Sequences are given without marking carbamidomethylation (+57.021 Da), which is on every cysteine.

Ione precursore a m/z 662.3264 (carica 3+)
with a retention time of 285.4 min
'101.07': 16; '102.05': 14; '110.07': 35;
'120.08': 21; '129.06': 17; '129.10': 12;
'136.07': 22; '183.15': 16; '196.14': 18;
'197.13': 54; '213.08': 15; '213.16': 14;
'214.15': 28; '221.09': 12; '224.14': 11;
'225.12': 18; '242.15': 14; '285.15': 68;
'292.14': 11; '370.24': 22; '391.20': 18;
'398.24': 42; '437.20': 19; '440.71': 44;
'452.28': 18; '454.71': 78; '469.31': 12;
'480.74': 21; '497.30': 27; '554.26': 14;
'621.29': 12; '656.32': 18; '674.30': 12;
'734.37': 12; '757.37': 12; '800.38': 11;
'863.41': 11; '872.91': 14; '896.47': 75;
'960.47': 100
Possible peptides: {"QIETYGPHVPELEM[Oxidation]LGR": 0.90}
Share of listed intensity explained: 60%
Cleavages seen: 5 of 16
Protein: CDK-activating kinase assembly factor MAT1 (MNAT1, P51948)
Neutral mass: 1983.957 Da
Labelled peaks: [(101.07, "a1+"), (102.05, "E immonium"), (110.07, "H immonium"), (136.07, "Y immonium"), (197.13, "int. VP"), (214.15, "a2+"), (221.09, "int. YG"), (224.14, "b2-H2O+"), (225.12, "b2-NH3+"), (242.15, "b2+"), (292.14, "int. GPH"), (391.20, "int. GPHV"), (454.71, "b8-H2O++"), (480.74, "y8++"), (621.29, "y5+"), (656.32, "precursor-H2O+++"), (674.30, "b6-H2O+"), (734.37, "y6+"), (757.37, "y13++"), (863.41, "y15-H2O++"), (896.47, "y8-CH4SO+"), (960.47, "y8+")]

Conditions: Taxon: Homo sapiens. Fragmentation used: HCD.